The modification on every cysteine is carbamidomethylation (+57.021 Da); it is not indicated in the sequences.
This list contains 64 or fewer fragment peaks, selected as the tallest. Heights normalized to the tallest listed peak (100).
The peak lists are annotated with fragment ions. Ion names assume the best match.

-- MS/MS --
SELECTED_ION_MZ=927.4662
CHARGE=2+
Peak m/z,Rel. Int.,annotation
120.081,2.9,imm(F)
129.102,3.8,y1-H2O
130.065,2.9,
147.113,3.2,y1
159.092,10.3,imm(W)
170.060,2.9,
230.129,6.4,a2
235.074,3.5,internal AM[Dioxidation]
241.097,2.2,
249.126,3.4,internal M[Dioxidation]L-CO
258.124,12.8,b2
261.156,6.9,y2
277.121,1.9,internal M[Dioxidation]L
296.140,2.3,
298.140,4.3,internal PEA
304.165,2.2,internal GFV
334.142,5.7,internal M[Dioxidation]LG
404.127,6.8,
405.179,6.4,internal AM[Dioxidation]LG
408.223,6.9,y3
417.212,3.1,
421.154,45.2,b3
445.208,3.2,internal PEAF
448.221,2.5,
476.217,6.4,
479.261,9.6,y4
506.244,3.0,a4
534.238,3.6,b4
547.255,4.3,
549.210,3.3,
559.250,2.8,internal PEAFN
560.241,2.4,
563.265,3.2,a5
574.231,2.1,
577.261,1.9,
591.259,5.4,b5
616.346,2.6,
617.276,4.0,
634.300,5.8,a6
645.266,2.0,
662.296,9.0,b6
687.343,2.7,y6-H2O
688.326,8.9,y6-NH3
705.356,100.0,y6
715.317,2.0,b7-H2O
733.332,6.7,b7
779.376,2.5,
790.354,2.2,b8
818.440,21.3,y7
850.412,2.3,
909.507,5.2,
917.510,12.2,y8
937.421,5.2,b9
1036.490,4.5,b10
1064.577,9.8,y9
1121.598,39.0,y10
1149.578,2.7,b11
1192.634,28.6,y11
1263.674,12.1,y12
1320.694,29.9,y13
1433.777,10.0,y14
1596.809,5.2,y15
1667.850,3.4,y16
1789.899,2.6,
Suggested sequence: WAM[Dioxidation]LGAAGFVIPEAFNK
Confidence: 0.90
Mods: dioxidation on M3; Elemental formula: C87H128N20O23S; Intensity explained: 88%; Bonds covered: 15 of 16

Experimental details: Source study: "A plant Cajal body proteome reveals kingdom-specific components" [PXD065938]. The sample was prepared from Nicotiana benthamiana. Sample conditions: material: leaf nuclear fractions and isolated Cajal bodies; extract: fluorescence-activated sorted nuclei and particles, crosslink reversed; method: label-free, Orbitrap Exploris 480, top20 HCD; pooled peak list. The proteins had been digested by trypsin. The software merged each recognised isotope cluster into one peak at charge 1.